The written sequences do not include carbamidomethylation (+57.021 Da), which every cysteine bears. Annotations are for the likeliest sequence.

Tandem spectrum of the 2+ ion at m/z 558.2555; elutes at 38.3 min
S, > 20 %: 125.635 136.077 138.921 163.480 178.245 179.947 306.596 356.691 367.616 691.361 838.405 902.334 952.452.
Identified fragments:
691.36	y6
838.41	y7 +M(ox)
952.45	y8 +N
136.08	immonium Y
Putative peptide: YNM(ox)ENLTSK (confidence 0.90)
Calculated monoisotopic mass: 1114.4965 Da | Error: -0.0 ppm | Share of listed intensity explained: 40% | Residues the ladder does not order: E4-K9

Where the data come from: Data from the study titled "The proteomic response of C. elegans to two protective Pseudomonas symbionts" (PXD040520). This sample is of Caenorhabditis elegans origin. Experimental condition: material: whole body; genotype: wild type; treatment: Pseudomonas lurida MYb11; time: 12 h post L4 (young adult); medium: peptone-free medium plates. Protein digestion was performed with trypsin. Fragmentation: HCD; instrument: Orbitrap Fusion Lumos.